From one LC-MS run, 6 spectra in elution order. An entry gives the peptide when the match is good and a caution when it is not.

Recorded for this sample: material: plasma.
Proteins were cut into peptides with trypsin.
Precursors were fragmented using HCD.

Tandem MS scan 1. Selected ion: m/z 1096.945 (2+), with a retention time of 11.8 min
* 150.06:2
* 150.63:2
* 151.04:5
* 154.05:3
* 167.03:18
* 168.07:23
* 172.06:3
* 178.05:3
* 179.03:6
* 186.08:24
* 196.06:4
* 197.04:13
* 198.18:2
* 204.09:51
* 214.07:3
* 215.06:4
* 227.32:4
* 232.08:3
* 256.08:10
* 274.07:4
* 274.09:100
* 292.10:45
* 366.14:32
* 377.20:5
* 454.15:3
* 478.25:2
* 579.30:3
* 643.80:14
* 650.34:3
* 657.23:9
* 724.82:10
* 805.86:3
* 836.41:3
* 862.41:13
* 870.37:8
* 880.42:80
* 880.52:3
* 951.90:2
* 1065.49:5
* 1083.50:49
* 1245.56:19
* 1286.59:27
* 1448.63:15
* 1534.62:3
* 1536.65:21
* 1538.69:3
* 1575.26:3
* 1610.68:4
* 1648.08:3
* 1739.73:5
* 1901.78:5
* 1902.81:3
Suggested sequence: ETATTTEK, carrying O-linked sugar of composition HexNAc2Hex2NeuAc2 (+1312.455 Da) at an undetermined site, 90%
Peak identities: 377.20 (y3); 478.25 (y4); 579.30 (y5); 650.34 (y6); 168.07 (HexNAc-2H2O); 186.08 (HexNAc-H2O); 204.09 (HexNAc); 274.09 (NeuAc-H2O); 292.10 (NeuAc); 366.14 (HexHexNAc); 657.23 (HexHexNAcNeuAc); 880.42 (Y0); 1083.50 (Y1)

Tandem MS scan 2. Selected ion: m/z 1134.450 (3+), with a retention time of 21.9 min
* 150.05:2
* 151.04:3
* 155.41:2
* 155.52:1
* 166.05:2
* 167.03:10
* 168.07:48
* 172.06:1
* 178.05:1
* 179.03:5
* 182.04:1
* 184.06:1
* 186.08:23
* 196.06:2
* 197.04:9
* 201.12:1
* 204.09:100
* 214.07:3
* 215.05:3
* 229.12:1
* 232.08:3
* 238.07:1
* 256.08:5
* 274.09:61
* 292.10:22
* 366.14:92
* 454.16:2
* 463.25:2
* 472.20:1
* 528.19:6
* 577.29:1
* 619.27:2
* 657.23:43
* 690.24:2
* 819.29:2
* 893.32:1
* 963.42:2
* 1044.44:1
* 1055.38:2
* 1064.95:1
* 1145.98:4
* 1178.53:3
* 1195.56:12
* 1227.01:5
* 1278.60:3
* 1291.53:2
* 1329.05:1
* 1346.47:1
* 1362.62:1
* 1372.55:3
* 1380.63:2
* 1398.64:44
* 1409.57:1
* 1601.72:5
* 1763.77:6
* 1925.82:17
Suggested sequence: DIENFN(HexNAc4Hex5NeuAc2)STQK picked at isotope +1, 90%
Elemental formula: C134H214N20O81
Peak identities: 463.25 (y4); 577.29 (y5); 229.12 (b2); 472.20 (b4); 619.27 (b5); 201.12 (a2); 168.07 (HexNAc-2H2O); 186.08 (HexNAc-H2O); 204.09 (HexNAc); 274.09 (NeuAc-H2O); 292.10 (NeuAc); 366.14 (HexHexNAc); 528.19 (Hex2HexNAc); 657.23 (HexHexNAcNeuAc); 963.42 (Y4++); 1044.44 (Y5++); 1195.56 (Y0); 1398.64 (Y1); 1601.72 (Y2); 1763.77 (Y3); 1925.82 (Y4)

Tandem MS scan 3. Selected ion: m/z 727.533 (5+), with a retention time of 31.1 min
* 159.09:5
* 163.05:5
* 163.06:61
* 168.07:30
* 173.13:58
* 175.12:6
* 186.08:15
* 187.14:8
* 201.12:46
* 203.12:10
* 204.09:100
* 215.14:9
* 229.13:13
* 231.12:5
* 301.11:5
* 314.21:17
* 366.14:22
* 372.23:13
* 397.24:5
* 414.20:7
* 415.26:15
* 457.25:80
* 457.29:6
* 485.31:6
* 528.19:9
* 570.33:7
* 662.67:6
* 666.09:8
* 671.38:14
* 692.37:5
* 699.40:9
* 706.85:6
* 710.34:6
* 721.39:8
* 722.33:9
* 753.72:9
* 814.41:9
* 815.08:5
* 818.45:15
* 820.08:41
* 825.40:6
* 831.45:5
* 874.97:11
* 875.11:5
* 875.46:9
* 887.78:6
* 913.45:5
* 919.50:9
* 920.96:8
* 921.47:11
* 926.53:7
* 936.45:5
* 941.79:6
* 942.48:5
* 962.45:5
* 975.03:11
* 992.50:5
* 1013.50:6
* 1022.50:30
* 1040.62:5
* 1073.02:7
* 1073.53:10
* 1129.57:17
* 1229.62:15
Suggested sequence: TVLTPATNHMGN(HexNAc2Hex6)VTFTIPANR, 90%
Elemental formula: C150H245N31O70S
Peak identities: 175.12 (y1); 457.25 (y4); 229.13 (y4++); 570.33 (y5); 671.38 (y6); 818.45 (y7); 919.50 (y8); 920.96 (y17++); 201.12 (b2); 314.21 (b3); 415.26 (b4); 397.24 (b4-H2O); 173.13 (a2); 168.07 (HexNAc-2H2O); 186.08 (HexNAc-H2O); 204.09 (HexNAc); 366.14 (HexHexNAc); 528.19 (Hex2HexNAc); 666.09 (Y2++++); 820.08 (Y1+++); 887.78 (Y2+++); 941.79 (Y3+++); 1229.62 (Y1++); 187.14 (internal-LT-CO); 215.14 (internal-LT); 921.47 (y17++ M+1)

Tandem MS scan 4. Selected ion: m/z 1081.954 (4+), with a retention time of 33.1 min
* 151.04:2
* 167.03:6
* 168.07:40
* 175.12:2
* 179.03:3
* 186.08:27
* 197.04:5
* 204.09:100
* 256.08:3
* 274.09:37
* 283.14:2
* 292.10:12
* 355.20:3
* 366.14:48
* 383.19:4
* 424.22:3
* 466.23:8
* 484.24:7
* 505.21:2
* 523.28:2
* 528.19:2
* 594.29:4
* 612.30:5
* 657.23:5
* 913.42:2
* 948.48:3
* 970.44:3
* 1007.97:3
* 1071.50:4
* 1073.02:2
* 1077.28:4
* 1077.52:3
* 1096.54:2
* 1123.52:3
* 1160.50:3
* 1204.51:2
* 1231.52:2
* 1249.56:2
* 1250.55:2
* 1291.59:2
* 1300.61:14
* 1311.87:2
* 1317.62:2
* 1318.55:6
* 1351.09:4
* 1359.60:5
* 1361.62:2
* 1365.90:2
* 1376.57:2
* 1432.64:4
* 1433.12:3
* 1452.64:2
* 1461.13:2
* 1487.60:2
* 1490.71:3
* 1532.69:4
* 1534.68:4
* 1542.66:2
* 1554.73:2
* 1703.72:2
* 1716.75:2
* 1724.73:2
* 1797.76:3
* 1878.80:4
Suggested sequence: QQQHLFGSNVTDC(cam)SGNFC(cam)LFR carrying about 1810 Da of N-glycan of unsettled composition, 90%
Peak identities: 175.12 (y1); 913.42 (y7); 1160.50 (y9); 1376.57 (y11); 505.21 (b4-NH3); 383.19 (b6-NH3++); 612.30 (b11-NH3++); 168.07 (HexNAc-2H2O); 186.08 (HexNAc-H2O); 204.09 (HexNAc); 366.14 (HexHexNAc); 528.19 (Hex2HexNAc); 1359.60 (Y1++); 1432.64 (Y1+Fuc++); 1461.13 (Y2++)

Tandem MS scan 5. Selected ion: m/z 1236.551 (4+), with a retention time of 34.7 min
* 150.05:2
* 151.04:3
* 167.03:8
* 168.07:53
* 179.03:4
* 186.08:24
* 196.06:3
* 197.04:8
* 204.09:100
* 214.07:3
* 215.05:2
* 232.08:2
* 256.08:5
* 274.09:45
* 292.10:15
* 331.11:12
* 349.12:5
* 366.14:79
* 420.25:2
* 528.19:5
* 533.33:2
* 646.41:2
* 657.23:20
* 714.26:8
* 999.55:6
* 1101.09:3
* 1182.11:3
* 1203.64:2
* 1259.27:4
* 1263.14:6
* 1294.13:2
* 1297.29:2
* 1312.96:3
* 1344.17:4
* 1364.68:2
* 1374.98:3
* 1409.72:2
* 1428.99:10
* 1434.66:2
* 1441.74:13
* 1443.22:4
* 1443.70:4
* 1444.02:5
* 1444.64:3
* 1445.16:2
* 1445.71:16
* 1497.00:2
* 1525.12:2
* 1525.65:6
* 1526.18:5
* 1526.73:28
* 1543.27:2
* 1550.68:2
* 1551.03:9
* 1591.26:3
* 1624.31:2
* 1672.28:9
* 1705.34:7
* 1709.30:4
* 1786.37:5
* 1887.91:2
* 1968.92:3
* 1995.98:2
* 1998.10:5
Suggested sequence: unknown

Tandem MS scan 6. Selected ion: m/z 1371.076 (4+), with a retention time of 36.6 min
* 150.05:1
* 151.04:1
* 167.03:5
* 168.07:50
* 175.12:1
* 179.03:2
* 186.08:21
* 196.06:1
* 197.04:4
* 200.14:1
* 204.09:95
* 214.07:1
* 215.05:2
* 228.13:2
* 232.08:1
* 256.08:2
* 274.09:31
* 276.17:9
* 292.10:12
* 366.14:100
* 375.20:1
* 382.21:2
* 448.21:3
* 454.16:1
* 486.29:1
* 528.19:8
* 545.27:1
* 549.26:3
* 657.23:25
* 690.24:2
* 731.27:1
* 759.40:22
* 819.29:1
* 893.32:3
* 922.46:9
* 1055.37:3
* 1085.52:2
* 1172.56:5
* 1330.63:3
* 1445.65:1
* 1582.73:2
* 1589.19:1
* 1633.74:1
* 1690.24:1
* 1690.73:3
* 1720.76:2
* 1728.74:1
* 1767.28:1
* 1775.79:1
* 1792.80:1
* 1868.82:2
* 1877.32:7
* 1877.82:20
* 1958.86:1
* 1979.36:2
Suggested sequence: QVFPGLNYC(cam)TSGAYSNASSTDSASYYPLTGDTR carrying about 1931 Da of N-glycan of unsettled composition, 90%
Peak identities: 175.12 (y1); 276.17 (y2); 448.21 (y4); 549.26 (y5); 759.40 (y7); 922.46 (y8); 1085.52 (y9); 1172.56 (y10); 1330.63 (y12); 1445.65 (y13); 1633.74 (y15); 1720.76 (y16); 228.13 (b2); 375.20 (b3); 200.14 (a2); 168.07 (HexNAc-2H2O); 186.08 (HexNAc-H2O); 204.09 (HexNAc); 366.14 (HexHexNAc); 528.19 (Hex2HexNAc); 1775.79 (Y0++); 1877.32 (Y1++); 382.21 (internal-PGLN); 545.27 (internal-PGLNY); 1877.82 (Y1++ M+1)